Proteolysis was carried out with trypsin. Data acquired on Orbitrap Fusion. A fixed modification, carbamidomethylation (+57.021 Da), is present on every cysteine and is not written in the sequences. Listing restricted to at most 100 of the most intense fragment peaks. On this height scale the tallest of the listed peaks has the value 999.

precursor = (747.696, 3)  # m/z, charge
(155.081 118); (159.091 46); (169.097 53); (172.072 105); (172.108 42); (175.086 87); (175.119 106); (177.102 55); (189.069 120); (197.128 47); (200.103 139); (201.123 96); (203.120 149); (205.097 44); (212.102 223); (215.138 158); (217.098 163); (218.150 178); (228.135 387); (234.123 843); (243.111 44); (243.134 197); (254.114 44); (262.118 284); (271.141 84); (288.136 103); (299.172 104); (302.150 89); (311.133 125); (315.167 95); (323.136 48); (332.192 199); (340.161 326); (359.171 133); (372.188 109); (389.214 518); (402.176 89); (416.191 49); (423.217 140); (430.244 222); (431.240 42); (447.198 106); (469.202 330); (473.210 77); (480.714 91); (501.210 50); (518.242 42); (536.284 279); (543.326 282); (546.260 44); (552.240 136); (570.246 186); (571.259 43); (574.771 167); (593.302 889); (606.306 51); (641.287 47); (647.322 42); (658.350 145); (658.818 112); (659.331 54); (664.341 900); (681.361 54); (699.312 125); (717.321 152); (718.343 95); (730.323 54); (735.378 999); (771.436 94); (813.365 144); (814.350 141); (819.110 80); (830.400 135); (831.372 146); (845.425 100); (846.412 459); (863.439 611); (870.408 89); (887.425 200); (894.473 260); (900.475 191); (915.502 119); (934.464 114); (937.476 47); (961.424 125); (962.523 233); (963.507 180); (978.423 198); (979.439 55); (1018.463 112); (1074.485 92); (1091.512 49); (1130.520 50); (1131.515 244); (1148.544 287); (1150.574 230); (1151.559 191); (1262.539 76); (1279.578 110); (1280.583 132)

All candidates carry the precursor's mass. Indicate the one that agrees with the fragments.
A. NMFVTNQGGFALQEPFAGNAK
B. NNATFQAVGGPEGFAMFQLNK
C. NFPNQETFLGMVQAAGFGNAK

Best fit: C
Matched ions (b and y): 3 for A, 1 for B and 18 for C.

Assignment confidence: near certain
Ion assignments: 218.15 (y2), 332.19 (y3), 389.21 (y4), 536.28 (y5), 593.30 (y6), 664.34 (y7), 735.38 (y8), 863.44 (y9), 1150.57 (y12), 262.12 (b2), 359.17 (b3), 473.21 (b4), 730.32 (b6), 831.37 (b7), 978.42 (b8), 1091.51 (b9), 1148.54 (b10), 1279.58 (b11), 201.12 (y2-NH3), 315.17 (y3-NH3), 372.19 (y4-NH3), 647.32 (y7-NH3), 718.34 (y8-NH3), 846.41 (y9-NH3), 813.37 (b7-H2O), 814.35 (b7-NH3), 1074.49 (b9-NH3), 1130.52 (b10-H2O), 1131.52 (b10-NH3), 1262.54 (b11-NH3), 234.12 (a2), 172.07 (int. GN), 172.11 (int. QA-CO), 177.10 (int. GF-CO), 189.07 (int. GM), 200.10 (int. QA), 205.10 (int. GF), 212.10 (int. PN), 228.14 (int. VQ), 243.11 (int. NQ), 271.14 (int. QAA), 288.14 (int. GMV), 299.17 (int. VQA), 340.16 (int. PNQ), 469.20 (int. PNQE), 717.32 (int. PNQETF), 1280.58 (b11 13C)